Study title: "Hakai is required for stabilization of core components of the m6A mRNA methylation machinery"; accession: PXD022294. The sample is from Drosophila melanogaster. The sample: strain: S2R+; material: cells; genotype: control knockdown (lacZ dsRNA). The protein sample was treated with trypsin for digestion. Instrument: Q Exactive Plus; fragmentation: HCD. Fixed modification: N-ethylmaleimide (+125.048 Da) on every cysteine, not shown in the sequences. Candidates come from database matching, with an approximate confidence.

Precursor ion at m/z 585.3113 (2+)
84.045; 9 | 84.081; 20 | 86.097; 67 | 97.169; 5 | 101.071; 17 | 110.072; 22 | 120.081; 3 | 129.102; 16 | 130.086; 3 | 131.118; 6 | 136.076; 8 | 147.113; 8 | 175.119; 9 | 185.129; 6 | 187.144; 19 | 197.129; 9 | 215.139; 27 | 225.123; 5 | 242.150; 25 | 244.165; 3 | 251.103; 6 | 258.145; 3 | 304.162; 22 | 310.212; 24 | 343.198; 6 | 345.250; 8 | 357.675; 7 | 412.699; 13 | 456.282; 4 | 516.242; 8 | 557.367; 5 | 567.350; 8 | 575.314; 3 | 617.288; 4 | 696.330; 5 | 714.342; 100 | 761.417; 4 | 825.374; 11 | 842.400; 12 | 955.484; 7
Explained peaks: 175.119 -> y1, 304.162 -> y2, 516.242 -> y4, 617.288 -> y5, 714.342 -> y6, 357.675 -> y6++, 842.400 -> y7, 955.484 -> y8, 215.139 -> b2, 456.282 -> b4, 696.330 -> y6-H2O, 825.374 -> y7-NH3, 412.699 -> y7-H2O++, 197.129 -> b2-H2O, 310.212 -> b3-H2O, 187.144 -> a2, 242.150 -> internal IQ, 343.198 -> internal TIQ, 84.045 -> immonium E-H2O, 86.097 -> immonium L/I, 101.071 -> immonium Q
Peptide: LTIQPTPDER
Confidence in the match: 0.99
Backbone bonds with an ion: 7 of 9
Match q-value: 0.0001
Protein: HECT and RLD domain containing E3 ubiquitin ligase 4, isoform C (Herc4, E8NHA2)
Location: 1013-1022
Taxon: Drosophila melanogaster
Neutral mass: 1168.608 Da
Stretches of unproven order: L1-T2, P7-D8